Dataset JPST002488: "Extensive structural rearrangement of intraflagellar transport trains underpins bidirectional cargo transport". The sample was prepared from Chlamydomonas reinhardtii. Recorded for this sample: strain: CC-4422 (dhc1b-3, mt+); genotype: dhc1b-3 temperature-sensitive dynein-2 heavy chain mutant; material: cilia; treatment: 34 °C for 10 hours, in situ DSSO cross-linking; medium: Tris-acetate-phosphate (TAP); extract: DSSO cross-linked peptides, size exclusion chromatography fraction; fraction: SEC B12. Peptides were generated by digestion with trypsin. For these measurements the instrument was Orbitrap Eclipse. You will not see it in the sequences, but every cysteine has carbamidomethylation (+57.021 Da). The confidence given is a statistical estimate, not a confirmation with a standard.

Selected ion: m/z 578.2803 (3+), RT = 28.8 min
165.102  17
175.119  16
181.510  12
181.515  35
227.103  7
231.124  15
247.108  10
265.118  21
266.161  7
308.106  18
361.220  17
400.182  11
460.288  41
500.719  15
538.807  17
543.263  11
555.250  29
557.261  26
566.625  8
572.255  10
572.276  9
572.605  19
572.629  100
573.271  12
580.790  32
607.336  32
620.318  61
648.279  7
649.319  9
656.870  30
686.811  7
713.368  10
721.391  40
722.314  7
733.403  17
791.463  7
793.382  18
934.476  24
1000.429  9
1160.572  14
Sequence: FCKHPESNLCVSVR - very strong
Formula: C73H117N23O22S2 | Theoretical neutral mass: 1731.8185 Da | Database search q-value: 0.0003 | Stretches of unproven order: P5-E6, S7-N8, S12-V13
Matched peaks: 175.119 [y1+] | 361.220 [y3+] | 460.288 [y4+] | 620.318 [y5+] | 733.403 [y6+] | 934.476 [y8+] | 1160.572 [y10+] | 580.790 [y10++] | 649.319 [y11++] | 713.368 [y12++] | 793.382 [y13++] | 308.106 [b2+] | 400.182 [b6++] | 1000.429 [b8+] | 500.719 [b8++] | 557.261 [b9++] | 686.811 [b11++] | 555.250 [b4-H2O+] | 572.276 [parent-H2O+++] | 572.605 [parent-NH3+++] | 227.103 [int. PE] | 266.161 [int. KH]